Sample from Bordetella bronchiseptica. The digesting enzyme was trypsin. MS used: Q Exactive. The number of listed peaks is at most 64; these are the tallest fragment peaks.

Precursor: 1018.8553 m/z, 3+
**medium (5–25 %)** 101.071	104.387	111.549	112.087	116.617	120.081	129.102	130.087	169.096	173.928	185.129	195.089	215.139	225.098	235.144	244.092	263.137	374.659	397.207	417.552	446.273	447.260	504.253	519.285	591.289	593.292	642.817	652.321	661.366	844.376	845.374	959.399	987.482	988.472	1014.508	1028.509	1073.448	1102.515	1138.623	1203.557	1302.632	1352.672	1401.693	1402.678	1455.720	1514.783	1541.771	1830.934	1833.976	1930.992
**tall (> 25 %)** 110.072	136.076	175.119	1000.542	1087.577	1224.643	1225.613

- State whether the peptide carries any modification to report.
  No.

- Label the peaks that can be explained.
  175.12 y1
446.27 y4
661.37 y6
1000.54 y9
1087.58 y10
1224.64 y11
1352.67 y12
263.14 b2
591.29 b5
987.48 b9
1102.52 b10
1203.56 b11
1302.63 b12
1401.69 b13
1514.78 b14
1830.93 b17
1833.98 y17-H2O
593.29 b11-H2O++
642.82 b12-H2O++
235.14 a2
169.10 PA internal
225.10 HS internal
397.21 PAEV internal
101.07 immonium Q
110.07 immonium H
112.09 immonium R-NH3
136.08 immonium Y

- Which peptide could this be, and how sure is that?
  YVDGRPAEVDTVVLSTQHSPEISQASIR - 99%